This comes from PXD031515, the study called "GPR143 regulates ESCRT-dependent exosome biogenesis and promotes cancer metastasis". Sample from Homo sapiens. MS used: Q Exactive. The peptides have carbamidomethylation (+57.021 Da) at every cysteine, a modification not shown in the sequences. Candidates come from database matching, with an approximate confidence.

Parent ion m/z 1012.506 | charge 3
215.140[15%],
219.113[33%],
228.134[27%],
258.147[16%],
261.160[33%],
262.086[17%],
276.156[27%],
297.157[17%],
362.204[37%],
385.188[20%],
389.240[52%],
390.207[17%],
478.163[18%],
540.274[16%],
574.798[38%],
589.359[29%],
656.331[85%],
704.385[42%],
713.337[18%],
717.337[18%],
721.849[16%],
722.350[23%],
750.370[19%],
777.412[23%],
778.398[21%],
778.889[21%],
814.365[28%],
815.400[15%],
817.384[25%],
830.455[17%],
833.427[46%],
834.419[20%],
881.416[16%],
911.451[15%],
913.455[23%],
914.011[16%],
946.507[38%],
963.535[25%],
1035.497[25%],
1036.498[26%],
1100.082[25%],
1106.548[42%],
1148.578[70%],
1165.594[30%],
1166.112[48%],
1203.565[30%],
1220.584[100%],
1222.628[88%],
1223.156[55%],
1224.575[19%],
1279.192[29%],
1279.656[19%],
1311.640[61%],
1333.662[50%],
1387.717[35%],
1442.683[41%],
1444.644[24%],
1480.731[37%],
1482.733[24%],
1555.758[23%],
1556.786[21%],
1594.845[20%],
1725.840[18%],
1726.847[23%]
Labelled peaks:
1220.584: y10
656.331: b11^2+
1148.578: b10
1311.640: b11
389.240: y3
1333.662: y11
833.427: y7
704.385: y6
1106.548: y9
1442.683: b12
946.507: y8
574.798: b10^2+
362.204: FIT internal
1480.731: y12
219.113: b2
261.160: FI internal
1203.565: y10-NH3
589.359: y5
228.134: IN internal
276.156: y2
1036.498: b17-H2O^2+
1035.497: b9
1482.733: y24^2+
1555.758: b13
722.350: b12^2+ isotope
778.889: b13^2+ isotope
778.398: b13^2+
1556.786: b13 isotope
834.419: y7 isotope
713.337: b12-NH3^2+
258.147: y2-H2O
721.849: b12^2+
815.400: y7-H2O
215.140: IT internal
Interpretation: AFITEDKTELYMLFINCLEDSILEK (prob. 0.99)
Theoretical neutral mass: 3034.4919 Da
Bond coverage: 16 of 24
Taxon: Homo sapiens
Residues whose order the peaks leave open: I3-E9, S21-I22, E24-K25